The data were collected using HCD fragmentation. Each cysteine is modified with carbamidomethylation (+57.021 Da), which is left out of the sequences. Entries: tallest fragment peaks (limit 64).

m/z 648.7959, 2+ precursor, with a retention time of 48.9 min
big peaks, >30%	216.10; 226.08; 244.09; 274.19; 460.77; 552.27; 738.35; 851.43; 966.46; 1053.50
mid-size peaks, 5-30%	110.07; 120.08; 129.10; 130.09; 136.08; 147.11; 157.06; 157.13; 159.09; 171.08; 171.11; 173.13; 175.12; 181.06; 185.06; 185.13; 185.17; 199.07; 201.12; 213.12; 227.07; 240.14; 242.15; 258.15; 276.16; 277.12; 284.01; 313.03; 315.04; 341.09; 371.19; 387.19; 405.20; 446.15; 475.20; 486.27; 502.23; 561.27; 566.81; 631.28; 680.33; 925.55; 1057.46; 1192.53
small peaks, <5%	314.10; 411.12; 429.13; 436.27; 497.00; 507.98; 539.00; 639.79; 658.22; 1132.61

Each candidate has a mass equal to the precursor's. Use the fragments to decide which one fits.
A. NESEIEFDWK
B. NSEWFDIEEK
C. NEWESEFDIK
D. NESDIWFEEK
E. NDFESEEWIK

Answer: D

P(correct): 99%
Interpreted peaks:
Imm-F	120.08
y1-18	129.10
y1-17	130.09
y1	147.11
Imm-W	159.09
a2	216.10
b2-18	226.08
b2-17	227.07
b2	244.09
y2-18	258.15
y2	276.16
internal FE	277.12
b3-17	314.10
y3-18	387.19
y3	405.20
b4-17	429.13
b4	446.15
internal SDIW	502.23
y4	552.27
p-18(2+)	639.79
y5	738.35
y6	851.43
y7	966.46
y8	1053.50